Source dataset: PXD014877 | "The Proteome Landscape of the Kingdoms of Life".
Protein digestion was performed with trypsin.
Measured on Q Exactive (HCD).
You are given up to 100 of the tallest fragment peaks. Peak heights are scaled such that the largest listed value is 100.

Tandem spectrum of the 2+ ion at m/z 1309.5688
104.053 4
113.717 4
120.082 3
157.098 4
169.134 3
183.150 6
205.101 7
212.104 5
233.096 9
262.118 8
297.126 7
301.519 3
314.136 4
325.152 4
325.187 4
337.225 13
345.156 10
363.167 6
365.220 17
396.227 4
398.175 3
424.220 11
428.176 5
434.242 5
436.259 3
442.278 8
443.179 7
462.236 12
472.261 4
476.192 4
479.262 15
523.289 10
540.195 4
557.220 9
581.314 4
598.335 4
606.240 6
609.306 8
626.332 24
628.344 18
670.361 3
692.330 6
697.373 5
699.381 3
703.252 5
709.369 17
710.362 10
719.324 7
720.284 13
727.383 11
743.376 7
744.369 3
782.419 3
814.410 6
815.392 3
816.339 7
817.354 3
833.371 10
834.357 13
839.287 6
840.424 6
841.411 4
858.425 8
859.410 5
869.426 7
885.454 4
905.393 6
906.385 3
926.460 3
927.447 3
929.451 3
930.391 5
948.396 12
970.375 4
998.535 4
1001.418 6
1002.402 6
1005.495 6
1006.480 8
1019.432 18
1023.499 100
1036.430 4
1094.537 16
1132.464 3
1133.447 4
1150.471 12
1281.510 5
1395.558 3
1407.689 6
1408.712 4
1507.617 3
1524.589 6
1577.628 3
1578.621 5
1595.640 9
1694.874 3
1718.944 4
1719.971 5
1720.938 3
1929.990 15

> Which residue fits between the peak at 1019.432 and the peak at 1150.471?
The gap amounts to 131.039; the matching residue is methionine (M) at residue mass 131.040.

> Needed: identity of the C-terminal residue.
Phenylalanine, written F.

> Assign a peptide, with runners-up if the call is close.
1. NPTDEYLDAMMNEAPGPINFTMF [confident]

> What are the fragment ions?
104.053 is imm(M) | 120.082 is imm(F) | 205.101 is internal-TM-CO | 212.104 is b2 | 233.096 is internal-TM | 262.118 is internal-NF | 297.126 is y2 | 314.136 is internal-PTD | 325.187 is internal-PIN | 345.156 is internal-NFT-H2O | 363.167 is internal-NFT | 365.220 is internal-PGPI | 398.175 is y3 | 428.176 is b4 | 443.179 is internal-PTDE | 479.262 is internal-PGPIN | 540.195 is b5-NH3 | 557.220 is b5 | 606.240 is internal-PTDEY | 626.332 is internal-PGPINF | 703.252 is b6-NH3 | 719.324 is internal-PTDEYL | 720.284 is b6 | 816.339 is b7-NH3 | 833.371 is b7 | 869.426 is y7 | 930.391 is b8-H2O | 948.396 is b8 | 1001.418 is b9-H2O | 1002.402 is b9-NH3 | 1005.495 is y9-H2O | 1006.480 is y9-NH3 | 1019.432 is b9 | 1023.499 is y9 | 1094.537 is y10 | 1132.464 is b10-H2O | 1133.447 is b10-NH3 | 1150.471 is b10 | 1281.510 is b11 | 1395.558 is b12 | 1524.589 is b13 | 1577.628 is b14-H2O | 1578.621 is b14-NH3 | 1595.640 is b14

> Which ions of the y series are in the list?
y2, y3, y7, y9 and y10.